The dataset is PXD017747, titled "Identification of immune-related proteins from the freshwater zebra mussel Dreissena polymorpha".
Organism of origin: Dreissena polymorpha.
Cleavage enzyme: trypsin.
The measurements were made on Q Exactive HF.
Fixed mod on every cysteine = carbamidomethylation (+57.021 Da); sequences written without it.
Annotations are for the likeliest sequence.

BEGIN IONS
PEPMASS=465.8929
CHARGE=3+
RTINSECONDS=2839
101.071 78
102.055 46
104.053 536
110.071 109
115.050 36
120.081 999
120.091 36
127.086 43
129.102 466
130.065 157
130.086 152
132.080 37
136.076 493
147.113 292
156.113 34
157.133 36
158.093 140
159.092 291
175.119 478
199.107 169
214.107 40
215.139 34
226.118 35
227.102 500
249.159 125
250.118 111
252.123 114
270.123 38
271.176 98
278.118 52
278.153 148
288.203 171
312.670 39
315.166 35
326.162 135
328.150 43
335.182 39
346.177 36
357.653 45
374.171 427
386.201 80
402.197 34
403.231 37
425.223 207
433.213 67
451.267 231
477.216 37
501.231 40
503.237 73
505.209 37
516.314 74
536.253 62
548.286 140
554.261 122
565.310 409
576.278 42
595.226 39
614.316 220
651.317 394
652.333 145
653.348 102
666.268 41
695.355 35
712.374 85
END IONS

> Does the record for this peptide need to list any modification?
No, none.

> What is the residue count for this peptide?
Residues: 12.

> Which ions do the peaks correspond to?
imm. E = 102.055; imm. M = 104.053; imm. F = 120.081; y1-H2O = 129.102; y1-NH3 = 130.086; y1 = 147.113; b4-NH3++ = 199.107; y2 = 278.153; int KGE = 315.166; y5++ = 326.162; int PEF = 374.171; int KGEA = 386.201; y3 = 425.223; b9-H2O++ = 477.216; int MPEF = 505.209; y4-H2O = 536.253; y4 = 554.261; b6 = 614.316; y5 = 651.317

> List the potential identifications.
LDKGEAMPEFMK, 0.99

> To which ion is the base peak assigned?
At m/z 120.081 the ion is imm. F, which denotes the immonium ion of phenylalanine.